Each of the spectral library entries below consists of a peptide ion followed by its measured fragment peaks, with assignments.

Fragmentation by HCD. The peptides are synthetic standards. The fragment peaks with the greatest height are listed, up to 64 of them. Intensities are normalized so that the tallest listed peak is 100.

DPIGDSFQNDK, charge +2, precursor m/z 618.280
120.0810 3 immonium F
129.1023 5 y1-H2O
130.0865 2 y1-NH3
147.1128 5 y1
167.0814 3
171.0763 2
171.1123 1 int. IG
175.1190 2
182.1287 6
183.1491 11 int. PI-CO
185.0920 33 a2
185.1645 3
196.0605 7
210.1234 5
211.1443 3 int. PI
213.0869 44 b2
260.0651 2
262.1391 5 y2
266.1492 1
276.1337 2 int. FQ
278.1493 2
282.1456 2
298.1760 4 a3
308.1601 7 b3-H2O
326.1709 12 b3
338.1822 3
358.1324 2
359.1569 3 y3-NH3
361.1503 2
373.1525 5
376.1827 17 y3
383.1919 8 b4
389.1449 3
407.1552 2 int. GDSF
466.2427 2
469.2031 2
470.1845 2
486.2322 4 y4-H2O
487.2168 8 y4-NH3
498.2193 3 b5
504.2419 8 y4
517.2262 2
535.2128 2
552.2555 1 y10-NH3++
560.7671 11 y10++
585.2539 2 b6
592.2386 2
600.7633 1
609.2664 2
651.3102 8 y5
721.3161 2 y6-NH3
738.3416 24 y6
764.2831 3
770.4517 10
836.3457 1 y7-NH3
853.3682 14 y7
892.3770 5 y8-H2O
893.3663 7 y8-NH3
898.5121 3
910.3895 100 y8
1006.4523 2 y9-NH3
1022.5287 2
1023.4739 22 y9
1026.5691 4
Confidence: 99%

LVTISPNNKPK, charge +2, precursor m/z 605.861
129.1022 3 y1-H2O
147.1134 2 y1
185.1647 59 a2
187.1440 13 int. TI-CO
201.1233 5 int. VT
213.1596 47 b2
215.1389 9 int. TI
226.1555 1 y2-H2O
229.1182 2
244.1653 13 y2
269.1856 1
270.1812 3
296.1967 18 b3-H2O
302.1704 7 int. TIS
314.2072 34 b3
344.1445 2
349.2036 4 y6++
372.2617 2 y3
381.2867 5
383.2250 3
383.7129 1 y7-H2O++
392.7187 15 y7++
397.2446 2
399.2963 5 a4
401.2386 2 int. VTIS
409.2805 13 b4-H2O
413.1762 1 int. SPNN
427.2928 4 b4
449.2612 7 y8++
454.2399 9 int. PNNK
478.3060 2
486.3159 2
490.7799 6 y9-H2O++
496.3134 6 b5-H2O
499.7848 100 y9++
514.3238 6 b5
524.2471 2
540.3163 3 y10-H2O++
541.2715 7
549.3192 20 y10++
554.3123 1
588.3452 2
596.7730 2
596.8574 29 p-H2O++
597.8521 1
600.3459 2 y5
654.3512 1
667.2539 2
668.2581 2
680.3803 1
697.3986 52 y6
749.3971 1
755.4038 3
766.4204 2 y7-H2O
767.4078 2 y7-NH3
784.4310 80 y7
897.5152 27 y8
935.4580 2
967.5539 3 b9
980.5504 1 y9-H2O
981.3994 1
981.5486 2
998.5624 75 y9
1097.6281 2 y10
Confidence: 99%